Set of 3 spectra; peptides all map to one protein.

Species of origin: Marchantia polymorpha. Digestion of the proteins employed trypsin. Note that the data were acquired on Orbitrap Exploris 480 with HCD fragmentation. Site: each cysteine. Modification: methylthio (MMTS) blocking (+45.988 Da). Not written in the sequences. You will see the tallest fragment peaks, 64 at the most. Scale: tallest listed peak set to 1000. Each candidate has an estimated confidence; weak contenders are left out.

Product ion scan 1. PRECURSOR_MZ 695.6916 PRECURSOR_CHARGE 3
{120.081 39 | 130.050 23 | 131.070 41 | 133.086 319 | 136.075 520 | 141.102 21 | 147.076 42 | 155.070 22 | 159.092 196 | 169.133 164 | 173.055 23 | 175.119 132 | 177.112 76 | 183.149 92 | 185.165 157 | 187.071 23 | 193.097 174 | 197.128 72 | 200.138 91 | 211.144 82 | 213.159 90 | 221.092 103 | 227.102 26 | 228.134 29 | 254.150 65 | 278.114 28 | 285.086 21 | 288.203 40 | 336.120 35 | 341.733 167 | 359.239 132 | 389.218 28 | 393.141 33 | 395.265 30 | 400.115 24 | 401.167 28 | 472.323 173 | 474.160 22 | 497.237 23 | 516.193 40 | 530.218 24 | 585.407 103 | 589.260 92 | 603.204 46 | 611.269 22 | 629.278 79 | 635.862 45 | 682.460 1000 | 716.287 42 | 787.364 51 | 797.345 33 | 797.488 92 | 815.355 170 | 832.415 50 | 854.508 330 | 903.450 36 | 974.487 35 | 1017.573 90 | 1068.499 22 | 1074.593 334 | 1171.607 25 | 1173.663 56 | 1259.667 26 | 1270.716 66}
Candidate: VLWDDGEPVGYGDPLIAIR (near certain, 99%)
Ion assignments:
136.08 Y immonium
159.09 W immonium
169.13 internal PV-CO
173.06 internal DG
175.12 y1
183.15 internal PL-CO
185.17 a2
187.07 internal GE
193.10 internal GY-CO
197.13 internal PV
211.14 internal PL
213.16 b2
221.09 internal GY
227.10 internal EP
254.15 internal PVG
278.11 internal GYG
288.20 y2
336.12 internal YGD
341.73 y6++
359.24 y3
393.14 internal GYGD
395.27 internal PLIA
472.32 y4
474.16 internal WDDG
585.41 y5
589.26 internal PVGYGD
635.86 y12++
682.46 y6
787.36 a7
797.35 b7-H2O
797.49 y7
815.36 b7
854.51 y8
1017.57 y9
1068.50 b10
1074.59 y10
1173.66 y11
1270.72 y12

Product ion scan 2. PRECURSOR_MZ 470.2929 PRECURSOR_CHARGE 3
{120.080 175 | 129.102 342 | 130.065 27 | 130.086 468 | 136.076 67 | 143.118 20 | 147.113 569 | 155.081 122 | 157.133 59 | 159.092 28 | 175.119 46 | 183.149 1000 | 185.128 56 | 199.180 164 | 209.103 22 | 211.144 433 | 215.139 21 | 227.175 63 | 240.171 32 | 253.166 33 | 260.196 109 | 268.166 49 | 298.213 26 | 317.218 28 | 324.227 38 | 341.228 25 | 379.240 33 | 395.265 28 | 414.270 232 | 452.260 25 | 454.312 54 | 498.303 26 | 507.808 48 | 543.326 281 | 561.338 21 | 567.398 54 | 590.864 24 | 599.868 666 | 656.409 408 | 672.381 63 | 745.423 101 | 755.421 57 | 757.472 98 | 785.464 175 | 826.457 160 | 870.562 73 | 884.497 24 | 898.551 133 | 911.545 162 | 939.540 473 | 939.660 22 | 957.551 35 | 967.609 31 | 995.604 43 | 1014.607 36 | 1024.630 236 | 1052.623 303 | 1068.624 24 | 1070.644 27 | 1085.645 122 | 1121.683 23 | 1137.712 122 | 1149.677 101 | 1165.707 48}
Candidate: PLIAIRPSFPGIK (near certain, 99%)
Ion assignments:
120.08 F immonium
129.10 y1-H2O
130.09 y1-NH3
147.11 y1
155.08 internal PG
157.13 internal IA-CO
183.15 a2
185.13 internal IA
199.18 internal LI-CO
211.14 b2
227.18 internal LI
260.20 y2
268.17 internal PGI
298.21 internal LIA
317.22 y3
324.23 b3
341.23 internal AIR
395.27 b4
414.27 y4
454.31 internal IAIR
498.30 b9++
507.81 y9++
543.33 y10++
561.34 y5
590.86 y11-H2O++
599.87 y11++
656.41 y12++
745.42 y7
884.50 y8-NH3
967.61 a9
995.60 b9
1014.61 y9
1068.62 y10-NH3
1085.65 y10
1121.68 a11
1149.68 b11

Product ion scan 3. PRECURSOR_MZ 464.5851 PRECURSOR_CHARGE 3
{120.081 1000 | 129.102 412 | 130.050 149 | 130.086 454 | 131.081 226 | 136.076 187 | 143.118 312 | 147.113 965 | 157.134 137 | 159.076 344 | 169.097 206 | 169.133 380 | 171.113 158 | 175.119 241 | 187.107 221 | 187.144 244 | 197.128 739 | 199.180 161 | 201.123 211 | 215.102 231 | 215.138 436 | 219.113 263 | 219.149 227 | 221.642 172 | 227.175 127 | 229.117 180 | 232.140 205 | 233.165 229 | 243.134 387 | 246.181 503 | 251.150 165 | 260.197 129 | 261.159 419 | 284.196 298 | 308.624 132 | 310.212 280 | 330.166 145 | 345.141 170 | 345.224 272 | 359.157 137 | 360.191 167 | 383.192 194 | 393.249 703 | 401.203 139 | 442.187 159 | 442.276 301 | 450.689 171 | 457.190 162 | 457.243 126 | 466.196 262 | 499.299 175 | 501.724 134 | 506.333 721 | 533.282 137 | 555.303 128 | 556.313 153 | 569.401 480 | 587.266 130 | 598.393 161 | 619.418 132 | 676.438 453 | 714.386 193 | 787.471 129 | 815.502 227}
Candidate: LESAADEGLLFVK (near certain, 99%)
Ion assignments:
120.08 F immonium
129.10 y1-H2O
130.09 y1-NH3
131.08 internal SA-CO
143.12 internal GL-CO
147.11 y1
159.08 internal SA
171.11 internal GL
197.13 y3++
199.18 internal LL-CO
215.14 a2
227.18 internal LL
233.17 internal LF-CO
243.13 b2
246.18 y2
261.16 internal LF
284.20 internal GLL
310.21 y5++
330.17 b3
345.14 internal SAAD
359.16 internal ESAA
383.19 b4-H2O
393.25 y3
401.20 b4
506.33 y4
587.27 b6
619.42 y5
676.44 y6
787.47 y7-H2O

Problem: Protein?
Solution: Lipoyl-binding domain-containing protein (AXG93_1335s1120, A0A176W7L6).

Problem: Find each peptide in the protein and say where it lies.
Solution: LESAADEGLLFVK (204-216), VLWDDGEPVGYGDPLIAIR (273-291), PLIAIRPSFPGIK (286-298).

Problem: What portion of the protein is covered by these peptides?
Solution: 39 of 301 residues; coverage 13%.